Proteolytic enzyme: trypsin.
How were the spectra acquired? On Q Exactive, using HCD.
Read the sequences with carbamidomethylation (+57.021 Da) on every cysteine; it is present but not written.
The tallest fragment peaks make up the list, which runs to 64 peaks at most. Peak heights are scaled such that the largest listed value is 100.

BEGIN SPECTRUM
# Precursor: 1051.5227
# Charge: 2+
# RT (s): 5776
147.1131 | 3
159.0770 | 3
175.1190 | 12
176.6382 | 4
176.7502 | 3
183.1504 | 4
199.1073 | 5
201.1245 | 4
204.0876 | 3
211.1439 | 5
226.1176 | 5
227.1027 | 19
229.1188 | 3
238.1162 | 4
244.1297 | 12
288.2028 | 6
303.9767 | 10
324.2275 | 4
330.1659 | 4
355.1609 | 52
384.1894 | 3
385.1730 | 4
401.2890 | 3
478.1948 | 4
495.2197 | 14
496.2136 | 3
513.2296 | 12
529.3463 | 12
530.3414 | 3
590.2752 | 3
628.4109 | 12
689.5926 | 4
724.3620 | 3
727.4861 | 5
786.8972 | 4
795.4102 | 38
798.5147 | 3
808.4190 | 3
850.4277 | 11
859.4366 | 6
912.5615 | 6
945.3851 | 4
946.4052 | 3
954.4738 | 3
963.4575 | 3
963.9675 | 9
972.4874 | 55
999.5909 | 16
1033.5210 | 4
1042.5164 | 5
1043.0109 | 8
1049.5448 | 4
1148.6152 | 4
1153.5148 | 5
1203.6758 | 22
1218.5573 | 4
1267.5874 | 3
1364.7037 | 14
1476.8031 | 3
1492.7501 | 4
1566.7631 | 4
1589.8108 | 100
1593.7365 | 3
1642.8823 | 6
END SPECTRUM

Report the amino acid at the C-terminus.
Arginine (R).

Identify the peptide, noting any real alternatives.
GTPEQPQ(deam)CGFSNAVVQILR (fairly high, 90%)

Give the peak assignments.
ion	m/z
y1	175.1190
y2	288.2028
y3	401.2890
y4	529.3463
y5	628.4109
y6	727.4861
y7	798.5147
y8	912.5615
y9	999.5909
y11	1203.6758
y13	1492.7501
y14	1589.8108
y14^2+	795.4102
y15^2+	859.4366
y17^2+	972.4874
b2	159.0770
b4	385.1730
b5	513.2296
y14-NH3^2+	786.8972
y15-H2O^2+	850.4277
y17-NH3^2+	963.9675
b3-H2O	238.1162
b5-H2O	495.2197
precursor-H2O^2+	1042.5164
precursor-NH3^2+	1043.0109
int(TP)	199.1073
int(QP)	226.1176
int(PE)	227.1027
int(PEQ)	355.1609